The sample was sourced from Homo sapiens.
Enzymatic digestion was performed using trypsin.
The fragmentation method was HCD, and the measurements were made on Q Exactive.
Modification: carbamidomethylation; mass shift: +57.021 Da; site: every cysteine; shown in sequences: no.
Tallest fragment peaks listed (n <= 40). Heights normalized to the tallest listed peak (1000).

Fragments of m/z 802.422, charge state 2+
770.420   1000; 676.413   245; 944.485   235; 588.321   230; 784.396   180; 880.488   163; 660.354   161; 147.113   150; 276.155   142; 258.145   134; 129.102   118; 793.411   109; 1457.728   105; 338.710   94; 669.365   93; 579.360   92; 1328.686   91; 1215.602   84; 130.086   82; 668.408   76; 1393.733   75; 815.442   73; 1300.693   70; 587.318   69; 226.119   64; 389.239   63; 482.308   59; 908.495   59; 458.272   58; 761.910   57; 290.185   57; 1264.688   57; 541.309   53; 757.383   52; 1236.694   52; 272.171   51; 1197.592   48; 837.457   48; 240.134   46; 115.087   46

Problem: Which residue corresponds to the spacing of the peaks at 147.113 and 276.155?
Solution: The gap equals 129.042 and corresponds to glutamate (E), which has a residue mass of 129.043.

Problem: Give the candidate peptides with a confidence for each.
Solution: {"RITSPLM[Oxidation]EPSSIEK": "very high, 99%"}

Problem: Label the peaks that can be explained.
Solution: 129.102 (y1-H2O) | 130.086 (y1-NH3) | 147.113 (y1) | 258.145 (y2-H2O) | 276.155 (y2) | 389.239 (y3) | 458.272 (b4) | 660.354 (y6) | 668.408 (b6) | 770.420 (prec-CH4SO++) | 793.411 (prec-H2O++) | 815.442 (b7) | 880.488 (b8-CH4SO) | 944.485 (b8) | 1197.592 (b11-H2O) | 1215.602 (b11) | 1264.688 (b12-CH4SO) | 1300.693 (a12) | 1328.686 (b12) | 1393.733 (b13-CH4SO) | 1457.728 (b13)

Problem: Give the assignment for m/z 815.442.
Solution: m/z 815.442 is labelled b7, which refers to the first 7 residues (RITSPLM), charge 1+.

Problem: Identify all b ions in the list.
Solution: b4, b6, b7, b8, b11, b12 and b13.

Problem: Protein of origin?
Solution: Proteasome subunit alpha type-5 (PSMA5, P28066), residues 53 to 66.